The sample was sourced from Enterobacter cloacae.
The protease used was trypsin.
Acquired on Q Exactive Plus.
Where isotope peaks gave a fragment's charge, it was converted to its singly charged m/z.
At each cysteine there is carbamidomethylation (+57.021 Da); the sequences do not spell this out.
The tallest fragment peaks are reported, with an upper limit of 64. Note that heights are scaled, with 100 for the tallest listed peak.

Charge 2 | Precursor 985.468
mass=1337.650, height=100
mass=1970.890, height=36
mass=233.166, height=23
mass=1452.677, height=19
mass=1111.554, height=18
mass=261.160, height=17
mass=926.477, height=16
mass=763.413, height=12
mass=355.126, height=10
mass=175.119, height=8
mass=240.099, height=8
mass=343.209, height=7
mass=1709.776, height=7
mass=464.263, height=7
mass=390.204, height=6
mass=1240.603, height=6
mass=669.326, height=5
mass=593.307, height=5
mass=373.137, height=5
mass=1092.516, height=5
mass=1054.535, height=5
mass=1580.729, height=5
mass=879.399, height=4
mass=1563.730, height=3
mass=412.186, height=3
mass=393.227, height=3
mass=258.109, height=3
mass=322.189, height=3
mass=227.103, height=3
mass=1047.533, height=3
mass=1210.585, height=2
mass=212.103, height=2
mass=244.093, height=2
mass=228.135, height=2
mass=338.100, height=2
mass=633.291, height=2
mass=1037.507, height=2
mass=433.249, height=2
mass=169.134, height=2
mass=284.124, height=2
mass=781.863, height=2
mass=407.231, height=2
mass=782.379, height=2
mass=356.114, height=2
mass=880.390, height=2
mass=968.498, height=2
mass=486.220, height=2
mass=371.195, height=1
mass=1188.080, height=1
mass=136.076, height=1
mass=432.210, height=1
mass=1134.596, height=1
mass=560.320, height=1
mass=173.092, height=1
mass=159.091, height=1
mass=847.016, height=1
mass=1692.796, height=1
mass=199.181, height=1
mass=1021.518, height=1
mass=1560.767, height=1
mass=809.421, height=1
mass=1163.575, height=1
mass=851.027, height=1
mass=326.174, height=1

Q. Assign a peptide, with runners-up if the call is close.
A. FIEQDPEGQYGLEAAFR
Match confidence: 99%

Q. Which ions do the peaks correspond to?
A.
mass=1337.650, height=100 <y12+>
mass=1970.890, height=36 <n/a>
mass=233.166, height=23 <a2+>
mass=1452.677, height=19 <y13+>
mass=1111.554, height=18 <y10+>
mass=261.160, height=17 <b2+>
mass=926.477, height=16 <y8+>
mass=763.413, height=12 <y7+>
mass=355.126, height=10 <int. EQD-H2O>
mass=175.119, height=8 <y1+>
mass=240.099, height=8 <int. EQ-H2O>
mass=343.209, height=7 <n/a>
mass=1709.776, height=7 <y15+>
mass=464.263, height=7 <y4+>
mass=390.204, height=6 <b3+>
mass=1240.603, height=6 <y11+>
mass=669.326, height=5 <y12++>
mass=593.307, height=5 <y5+>
mass=373.137, height=5 <int. EQD>
mass=1092.516, height=5 <n/a>
mass=1054.535, height=5 <y9+>
mass=1580.729, height=5 <y14+>
mass=879.399, height=4 <n/a>
mass=1563.730, height=3 <y14-NH3+>
mass=412.186, height=3 <int. PEGQ>
mass=393.227, height=3 <y3+>
mass=258.109, height=3 <int. EQ>
mass=322.189, height=3 <y2+>
mass=227.103, height=3 <int. PE>
mass=1047.533, height=3 <n/a>
mass=1210.585, height=2 <n/a>
mass=212.103, height=2 <n/a>
mass=244.093, height=2 <int. QD>
mass=228.135, height=2 <n/a>
mass=338.100, height=2 <n/a>
mass=633.291, height=2 <b5+>
mass=1037.507, height=2 <y9-NH3+>
mass=433.249, height=2 <n/a>
mass=169.134, height=2 <n/a>
mass=284.124, height=2 <int. PEG>
mass=781.863, height=2 <y14-H2O++>
mass=407.231, height=2 <n/a>
mass=782.379, height=2 <n/a>
mass=356.114, height=2 <n/a>
mass=880.390, height=2 <n/a>
mass=968.498, height=2 <n/a>
mass=486.220, height=2 <int. IEQD>
mass=371.195, height=1 <int. IEQ>
mass=1188.080, height=1 <n/a>
mass=136.076, height=1 <immonium Y>
mass=432.210, height=1 <n/a>
mass=1134.596, height=1 <n/a>
mass=560.320, height=1 <n/a>
mass=173.092, height=1 <n/a>
mass=159.091, height=1 <n/a>
mass=847.016, height=1 <n/a>
mass=1692.796, height=1 <n/a>
mass=199.181, height=1 <n/a>
mass=1021.518, height=1 <n/a>
mass=1560.767, height=1 <n/a>
mass=809.421, height=1 <n/a>
mass=1163.575, height=1 <n/a>
mass=851.027, height=1 <n/a>
mass=326.174, height=1 <n/a>

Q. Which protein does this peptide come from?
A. DNA-directed RNA polymerase subunit beta (rpoB, A0A3R8YZ93), residues 38 to 54; number of other genes with the same peptide: 1.